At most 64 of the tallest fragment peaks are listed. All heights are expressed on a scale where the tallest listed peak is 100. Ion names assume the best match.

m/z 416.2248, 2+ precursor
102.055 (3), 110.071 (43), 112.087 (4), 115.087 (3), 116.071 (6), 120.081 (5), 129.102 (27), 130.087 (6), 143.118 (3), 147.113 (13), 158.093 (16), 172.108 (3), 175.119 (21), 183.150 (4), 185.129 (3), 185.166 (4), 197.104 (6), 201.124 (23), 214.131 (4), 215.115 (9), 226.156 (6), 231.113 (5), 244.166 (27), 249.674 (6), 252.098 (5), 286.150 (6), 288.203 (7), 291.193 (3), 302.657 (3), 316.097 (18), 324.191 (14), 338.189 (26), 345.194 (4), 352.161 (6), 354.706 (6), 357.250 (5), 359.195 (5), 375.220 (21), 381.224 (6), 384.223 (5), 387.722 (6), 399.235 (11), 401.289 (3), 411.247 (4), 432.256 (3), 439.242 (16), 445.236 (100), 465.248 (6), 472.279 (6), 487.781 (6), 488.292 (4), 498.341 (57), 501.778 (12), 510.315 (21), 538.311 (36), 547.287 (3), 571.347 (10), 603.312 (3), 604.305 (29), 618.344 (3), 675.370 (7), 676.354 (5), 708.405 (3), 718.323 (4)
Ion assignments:
498.341	y4
175.119	y1
316.097	b3-H2O
158.093	y1-NH3
288.203	y2
249.674	y4²⁺
384.223	prec-CH4SO²⁺
112.087	imm. R-NH3
401.289	y3
102.055	a1
First choice: EGM[Oxidation]PLLR, 98%
Monoisotopic mass: 830.4320 Da
Precursor mass error: +3.6 ppm
Matched intensity: 19%
Bonds covered: 4 of 6
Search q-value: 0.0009
Protein: Coenzyme F390 synthetase II (MMP0715, Q6LZB4)
Species: Methanococcus maripaludis
Stretches of unproven order: E1-M3

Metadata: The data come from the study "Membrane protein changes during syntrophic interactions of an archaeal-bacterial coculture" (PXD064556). The study's record names Nitratidesulfovibrio vulgaris str. Hildenborough and Methanococcus maripaludis S2. The sample: treatment: monoculture; material: whole cells; medium: CCMA medium, anaerobic, 37 °C; time: stationary phase. The proteins were cleaved with trypsin. Instrument and fragmentation method: Orbitrap Exploris 480, HCD.